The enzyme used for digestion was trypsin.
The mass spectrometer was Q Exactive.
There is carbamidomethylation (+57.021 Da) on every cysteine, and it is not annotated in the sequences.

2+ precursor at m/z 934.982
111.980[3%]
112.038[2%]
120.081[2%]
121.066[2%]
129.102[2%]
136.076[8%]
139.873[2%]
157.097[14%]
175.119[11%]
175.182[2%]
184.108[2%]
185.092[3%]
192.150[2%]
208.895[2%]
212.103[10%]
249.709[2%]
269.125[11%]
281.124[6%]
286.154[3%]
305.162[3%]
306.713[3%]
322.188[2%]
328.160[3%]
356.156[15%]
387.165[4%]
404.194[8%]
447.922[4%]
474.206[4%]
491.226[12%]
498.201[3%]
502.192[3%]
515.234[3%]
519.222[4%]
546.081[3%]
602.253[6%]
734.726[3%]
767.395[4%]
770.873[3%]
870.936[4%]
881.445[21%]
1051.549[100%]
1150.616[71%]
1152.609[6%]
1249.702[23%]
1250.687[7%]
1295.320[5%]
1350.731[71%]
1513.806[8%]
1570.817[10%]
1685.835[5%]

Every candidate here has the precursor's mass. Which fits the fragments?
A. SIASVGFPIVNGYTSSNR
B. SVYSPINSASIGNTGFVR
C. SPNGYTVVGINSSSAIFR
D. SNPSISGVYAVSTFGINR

Answer: C (SPNGYTVVGINSSSAIFR).

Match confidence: near certain, 99%
Ion assignments: {"imm(F)": 120.081, "imm(Y)": 136.076, "a2": 157.097, "y1": 175.119, "int PN-28": 184.108, "b2": 185.092, "int PN": 212.103, "int PNG": 269.125, "b3-18": 281.124, "y2-17": 305.162, "y2": 322.188, "a4": 328.160, "b4": 356.156, "a5": 491.226, "b5-17": 502.192, "b5": 519.222, "b6-18": 602.253, "y7": 767.395, "y8": 881.445, "y10": 1051.549, "y11": 1150.616, "y12": 1249.702, "y13": 1350.731, "y14": 1513.806, "y15": 1570.817}